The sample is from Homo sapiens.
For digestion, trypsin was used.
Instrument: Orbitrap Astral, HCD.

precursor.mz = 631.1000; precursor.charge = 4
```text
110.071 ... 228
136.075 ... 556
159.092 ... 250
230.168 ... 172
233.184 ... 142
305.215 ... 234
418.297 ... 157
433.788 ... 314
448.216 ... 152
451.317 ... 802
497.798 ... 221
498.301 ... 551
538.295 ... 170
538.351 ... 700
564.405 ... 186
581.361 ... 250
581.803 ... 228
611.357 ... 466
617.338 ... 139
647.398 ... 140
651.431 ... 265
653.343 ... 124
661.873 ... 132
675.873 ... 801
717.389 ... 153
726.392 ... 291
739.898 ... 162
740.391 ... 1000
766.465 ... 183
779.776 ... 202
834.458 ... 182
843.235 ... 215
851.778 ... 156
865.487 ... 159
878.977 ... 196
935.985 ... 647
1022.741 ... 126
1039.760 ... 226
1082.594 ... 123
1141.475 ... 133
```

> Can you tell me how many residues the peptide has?
13 residues.

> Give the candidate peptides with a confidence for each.
[+304.2071]-EK[+304.2071]EPEEELYDLSK[+304.2071], probability 0.99

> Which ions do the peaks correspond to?
136.075 = imm Y, 305.215 = cleaved tag, 433.788 = b2(2+), 451.317 = y1, 498.301 = b3(2+), 538.351 = y2, 611.357 = b5(2+), 651.431 = y3, 675.873 = b6(2+), 740.391 = b7(2+), 766.465 = y4, 935.985 = b10(2+)

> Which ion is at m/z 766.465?
m/z 766.465 is due to y4, that is, the last 4 residues (DLSK), charge 1+.